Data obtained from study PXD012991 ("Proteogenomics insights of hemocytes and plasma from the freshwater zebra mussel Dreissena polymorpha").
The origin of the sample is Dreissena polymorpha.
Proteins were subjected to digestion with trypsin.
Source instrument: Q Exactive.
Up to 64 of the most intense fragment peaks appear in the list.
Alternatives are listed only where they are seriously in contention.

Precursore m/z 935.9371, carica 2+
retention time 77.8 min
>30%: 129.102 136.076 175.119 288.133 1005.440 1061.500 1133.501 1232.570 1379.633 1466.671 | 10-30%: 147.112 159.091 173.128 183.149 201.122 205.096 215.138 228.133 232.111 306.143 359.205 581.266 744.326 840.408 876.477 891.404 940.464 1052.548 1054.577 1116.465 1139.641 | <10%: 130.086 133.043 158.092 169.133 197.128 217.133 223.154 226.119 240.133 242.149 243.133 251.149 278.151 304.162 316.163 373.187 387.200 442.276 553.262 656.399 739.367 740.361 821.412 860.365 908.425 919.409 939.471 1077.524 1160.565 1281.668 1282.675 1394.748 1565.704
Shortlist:
* FGTVSFVQNFYNYER | 0.90
Modifications: none; Share of listed intensity explained: 53%; Bonds covered: 12 of 14; Protein: Fibrinogen C-terminal domain-containing protein (DPMN_129886, A0A9D4H5L2); Location: 113-127; Organism: Dreissena polymorpha; Precursor neutral mass: 1869.860 Da
Annotation: 136.076 [imm. Y], 158.092 [y1-NH3], 173.128 [int TV-CO], 175.119 [y1], 201.122 [int TV], 205.096 [b2], 228.133 [int VQ], 278.151 [a3], 288.133 [b3-H2O], 304.162 [y2], 306.143 [b3], 387.200 [b4-H2O], 581.266 [y4], 744.326 [y5], 891.404 [y6], 1005.440 [y7], 1116.465 [y8-NH3], 1133.501 [y8], 1232.570 [y9], 1379.633 [y10], 1466.671 [y11]